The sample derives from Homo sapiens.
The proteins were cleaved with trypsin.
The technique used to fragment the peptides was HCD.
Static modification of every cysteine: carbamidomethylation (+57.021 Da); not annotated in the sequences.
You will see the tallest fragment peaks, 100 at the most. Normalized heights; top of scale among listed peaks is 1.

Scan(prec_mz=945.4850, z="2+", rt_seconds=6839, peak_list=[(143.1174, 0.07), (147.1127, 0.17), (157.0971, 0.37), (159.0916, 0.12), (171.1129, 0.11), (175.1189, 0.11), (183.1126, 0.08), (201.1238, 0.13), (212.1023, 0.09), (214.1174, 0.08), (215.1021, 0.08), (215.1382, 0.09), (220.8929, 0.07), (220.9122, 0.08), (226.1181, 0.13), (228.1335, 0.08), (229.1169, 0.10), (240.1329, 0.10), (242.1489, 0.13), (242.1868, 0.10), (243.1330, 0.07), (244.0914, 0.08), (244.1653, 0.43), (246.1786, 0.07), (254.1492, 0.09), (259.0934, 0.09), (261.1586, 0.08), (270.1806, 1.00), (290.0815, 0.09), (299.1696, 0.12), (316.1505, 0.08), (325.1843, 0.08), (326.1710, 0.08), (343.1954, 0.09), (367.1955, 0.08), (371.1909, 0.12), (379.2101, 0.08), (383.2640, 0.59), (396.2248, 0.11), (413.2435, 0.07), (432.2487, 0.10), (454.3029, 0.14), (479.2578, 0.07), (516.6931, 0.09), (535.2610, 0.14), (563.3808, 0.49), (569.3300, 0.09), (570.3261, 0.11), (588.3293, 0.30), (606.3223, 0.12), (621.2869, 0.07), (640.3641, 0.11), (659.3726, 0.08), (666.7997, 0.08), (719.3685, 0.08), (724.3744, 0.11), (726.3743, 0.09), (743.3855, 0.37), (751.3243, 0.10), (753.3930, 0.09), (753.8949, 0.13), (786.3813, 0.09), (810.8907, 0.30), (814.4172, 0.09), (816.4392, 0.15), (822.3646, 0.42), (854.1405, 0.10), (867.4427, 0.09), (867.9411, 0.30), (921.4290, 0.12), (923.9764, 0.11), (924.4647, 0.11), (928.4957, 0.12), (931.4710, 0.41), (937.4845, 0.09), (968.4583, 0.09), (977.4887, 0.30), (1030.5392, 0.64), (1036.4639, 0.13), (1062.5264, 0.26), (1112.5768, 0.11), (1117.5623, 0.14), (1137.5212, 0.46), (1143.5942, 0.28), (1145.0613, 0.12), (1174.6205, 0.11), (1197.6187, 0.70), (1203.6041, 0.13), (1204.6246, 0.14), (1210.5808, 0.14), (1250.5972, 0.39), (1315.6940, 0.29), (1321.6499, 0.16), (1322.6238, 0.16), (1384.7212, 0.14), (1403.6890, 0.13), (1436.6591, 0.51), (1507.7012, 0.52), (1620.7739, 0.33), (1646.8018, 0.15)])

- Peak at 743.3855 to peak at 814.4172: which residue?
  Gap 71.0317: alanine (A), residue mass 71.0371.

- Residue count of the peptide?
  Residues: 16.

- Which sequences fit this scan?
  - [Carbamyl]-LILADALCYAHTFNPK [99%]

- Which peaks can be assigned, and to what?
  147.1127 = y1 | 244.1653 = y2 | 606.3223 = y5 | 743.3855 = y6 | 814.4172 = y7 | 977.4887 = y8 | 1137.5212 = y9 | 1250.5972 = y10 | 1321.6499 = y11 | 1436.6591 = y12 | 1507.7012 = y13 | 1620.7739 = y14 | 810.8907 = y14++ | 867.4427 = y15++ | 157.0971 = b1 | 270.1806 = b2 | 383.2640 = b3 | 454.3029 = b4 | 569.3300 = b5 | 640.3641 = b6 | 1646.8018 = b14 | 242.1868 = a2 | 371.1909 = LADA internal

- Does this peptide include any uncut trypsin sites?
  There are none.